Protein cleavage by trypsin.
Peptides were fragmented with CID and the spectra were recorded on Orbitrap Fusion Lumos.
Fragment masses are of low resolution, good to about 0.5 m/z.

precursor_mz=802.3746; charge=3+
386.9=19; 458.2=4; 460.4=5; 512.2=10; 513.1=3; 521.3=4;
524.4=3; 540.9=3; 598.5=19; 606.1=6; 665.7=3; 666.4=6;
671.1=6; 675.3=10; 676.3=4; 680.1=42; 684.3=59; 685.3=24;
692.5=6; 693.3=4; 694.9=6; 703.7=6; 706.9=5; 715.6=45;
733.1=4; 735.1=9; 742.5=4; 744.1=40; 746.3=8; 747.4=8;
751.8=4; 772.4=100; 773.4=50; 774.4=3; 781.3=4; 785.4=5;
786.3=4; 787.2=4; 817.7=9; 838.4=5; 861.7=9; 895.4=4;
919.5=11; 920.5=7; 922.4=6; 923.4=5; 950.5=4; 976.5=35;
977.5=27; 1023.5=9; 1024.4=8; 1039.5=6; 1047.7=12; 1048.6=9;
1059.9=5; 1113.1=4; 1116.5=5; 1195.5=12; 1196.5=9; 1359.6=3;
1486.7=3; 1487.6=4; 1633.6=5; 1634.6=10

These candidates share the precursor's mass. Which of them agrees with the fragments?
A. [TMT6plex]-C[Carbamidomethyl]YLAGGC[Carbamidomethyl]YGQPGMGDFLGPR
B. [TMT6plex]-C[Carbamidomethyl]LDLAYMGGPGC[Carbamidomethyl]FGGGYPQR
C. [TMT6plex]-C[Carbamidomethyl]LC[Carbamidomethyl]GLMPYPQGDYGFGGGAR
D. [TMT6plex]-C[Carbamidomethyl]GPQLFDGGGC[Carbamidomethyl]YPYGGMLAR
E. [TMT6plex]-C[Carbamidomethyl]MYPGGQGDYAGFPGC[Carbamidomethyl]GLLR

[TMT6plex]-C[Carbamidomethyl]MYPGGQGDYAGFPGC[Carbamidomethyl]GLLR, labeled E.

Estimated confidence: 99%
Peaks accounted for: y4 at 458.2; y6 at 675.3; y7 at 772.4; y7++ at 386.9; y8 at 919.5; y8++ at 460.4; y9 at 976.5; y10 at 1047.7; y10++ at 524.4; y17++ at 861.7; b2 at 521.3; b3 at 684.3; b4 at 781.3; b5 at 838.4; b6 at 895.4; b7 at 1023.5; b7++ at 512.2; b9 at 1195.5; b9++ at 598.5; b10++ at 680.1; b11++ at 715.6; b12 at 1486.7; b12++ at 744.1; b13 at 1633.6; b13++ at 817.7; b3-H2O at 666.4; y6 isotope at 676.3; b3 isotope at 685.3; y7 isotope at 773.4; y8 isotope at 920.5; y9 isotope at 977.5; y10 isotope at 1048.6; b9 isotope at 1196.5; b12 isotope at 1487.6